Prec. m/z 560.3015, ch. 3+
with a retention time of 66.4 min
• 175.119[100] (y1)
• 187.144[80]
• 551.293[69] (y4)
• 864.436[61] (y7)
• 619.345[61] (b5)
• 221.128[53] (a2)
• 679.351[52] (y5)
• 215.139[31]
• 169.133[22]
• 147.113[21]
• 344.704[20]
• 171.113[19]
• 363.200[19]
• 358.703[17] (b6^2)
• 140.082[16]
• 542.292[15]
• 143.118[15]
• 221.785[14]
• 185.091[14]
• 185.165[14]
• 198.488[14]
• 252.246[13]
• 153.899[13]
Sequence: TFKELPVNAQNYVR
Estimated probability: 90%
Could also be: nothing close
PTMs: none
Bond coverage: 6 of 13
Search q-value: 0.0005
Measured neutral mass: 1677.883 Da

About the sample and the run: The biological material was derived from Equus caballus. The study examines systemic proteome changes in early equine pregnancy by comparing blood plasma from pregnant and non-pregnant Thoroughbred mares at day 14 after ovulation. Plasma results were aligned with proteomes of uterine fluid (histotroph) and conceptus yolk sac fluid from 14-day pregnant mares. Protein digestion was performed with trypsin. How were the ions fragmented? By HCD.